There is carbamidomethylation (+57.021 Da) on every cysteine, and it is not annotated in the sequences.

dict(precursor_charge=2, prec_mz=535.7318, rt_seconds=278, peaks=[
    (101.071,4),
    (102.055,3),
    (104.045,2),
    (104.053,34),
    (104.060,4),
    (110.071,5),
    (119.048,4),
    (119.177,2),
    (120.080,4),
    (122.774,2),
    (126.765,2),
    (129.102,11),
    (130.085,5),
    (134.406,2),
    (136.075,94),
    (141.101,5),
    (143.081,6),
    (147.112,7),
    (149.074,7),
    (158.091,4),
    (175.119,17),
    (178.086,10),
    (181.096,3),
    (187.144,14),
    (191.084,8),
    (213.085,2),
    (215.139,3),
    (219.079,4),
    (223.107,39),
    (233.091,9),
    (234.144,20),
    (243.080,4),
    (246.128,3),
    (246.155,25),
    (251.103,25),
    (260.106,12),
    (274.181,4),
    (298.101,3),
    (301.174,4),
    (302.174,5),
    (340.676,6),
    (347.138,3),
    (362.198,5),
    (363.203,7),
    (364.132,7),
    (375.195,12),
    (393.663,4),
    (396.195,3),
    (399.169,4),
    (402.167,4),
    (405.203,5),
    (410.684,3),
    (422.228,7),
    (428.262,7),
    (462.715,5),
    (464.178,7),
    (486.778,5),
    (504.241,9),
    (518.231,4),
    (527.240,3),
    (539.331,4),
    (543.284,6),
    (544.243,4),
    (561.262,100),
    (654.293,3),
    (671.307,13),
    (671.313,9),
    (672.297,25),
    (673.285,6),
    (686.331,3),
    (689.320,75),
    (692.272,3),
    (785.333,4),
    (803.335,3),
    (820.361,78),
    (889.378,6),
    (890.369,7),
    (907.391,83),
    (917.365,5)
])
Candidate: YSMQGEEAR - 99%
Monoisotopic mass: 1069.4499 Da
Precursor error: -0.8 ppm
Intensity explained: 72%
Bonds covered: 8 of 8
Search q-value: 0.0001
Neutral mass: 1069.449 Da
Residues whose order the peaks leave open: none
Explained peaks: y5 at 561.262 | immonium Y at 136.075 | y8 at 907.391 | y7 at 820.361 | y6 at 689.320 | a2 at 223.107 | immonium M at 104.053 | y2 at 246.155 | b2 at 251.103 | y6-NH3 at 672.297 | y1 at 175.119 | y3 at 375.195 | int MQ at 260.106 | b2-H2O at 233.091 | y6-H2O at 671.313 | y4 at 504.241 | int SM-CO at 191.084 | y8-NH3 at 890.369 | b3-H2O at 364.132 | y8-H2O at 889.378 | int SM at 219.079 | immonium Q at 101.071 | y1-NH3 at 158.091 | y7-NH3++ at 402.167 | immonium E at 102.055 | y7++ at 410.684 | int SMQ at 347.138 | y7-NH3 at 803.335

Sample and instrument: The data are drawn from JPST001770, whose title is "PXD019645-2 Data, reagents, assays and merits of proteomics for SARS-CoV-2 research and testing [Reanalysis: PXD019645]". The proteins had been digested by trypsin. Which instrument? Orbitrap Fusion Lumos.